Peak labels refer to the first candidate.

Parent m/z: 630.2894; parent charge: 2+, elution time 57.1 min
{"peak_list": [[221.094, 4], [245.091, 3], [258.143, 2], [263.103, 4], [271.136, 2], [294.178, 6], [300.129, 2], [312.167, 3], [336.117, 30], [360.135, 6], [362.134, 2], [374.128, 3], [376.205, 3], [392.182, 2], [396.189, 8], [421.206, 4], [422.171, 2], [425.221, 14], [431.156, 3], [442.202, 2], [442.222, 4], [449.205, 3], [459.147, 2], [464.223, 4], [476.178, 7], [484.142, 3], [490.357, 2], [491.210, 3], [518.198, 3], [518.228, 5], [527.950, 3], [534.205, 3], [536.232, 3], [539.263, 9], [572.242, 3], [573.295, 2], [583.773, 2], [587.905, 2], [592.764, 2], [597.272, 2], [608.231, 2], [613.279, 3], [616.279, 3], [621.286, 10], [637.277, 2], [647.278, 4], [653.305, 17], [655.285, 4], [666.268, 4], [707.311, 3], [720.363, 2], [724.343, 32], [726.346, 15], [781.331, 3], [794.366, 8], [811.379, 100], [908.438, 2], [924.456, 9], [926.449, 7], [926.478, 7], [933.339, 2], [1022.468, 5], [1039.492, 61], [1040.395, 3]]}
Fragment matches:
- y2, 294.18
- y3, 425.22
- y4, 539.26
- y5, 653.31
- y6, 724.34
- y7, 811.38
- y8, 924.46
- y9, 1039.49
- b2, 221.09
- b3, 336.12
- b4, 449.21
- b5, 536.23
- y6-NH3, 707.31
- y9-NH3, 1022.47
- y10-H2O^2, 592.76
- b5-H2O, 518.23
- a4, 421.21
- p-H2O^2, 621.29
- int ANN, 300.13
- int NNM, 360.14
- int YDL, 392.18
Sequence: GYDLSANNMFK (confidence 0.99)
Mods: none
Elemental formula: C55H82N14O18S
Matched intensity: 67%
Cleavages seen: 8 of 10
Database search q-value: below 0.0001
Residues the ladder does not order: G1-Y2, F10-K11

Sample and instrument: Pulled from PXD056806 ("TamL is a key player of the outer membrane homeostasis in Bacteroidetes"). Source species: Flavobacterium johnsoniae. Sample conditions: medium: CYE medium. Digested with trypsin. For these measurements the instrument was timsTOF Pro.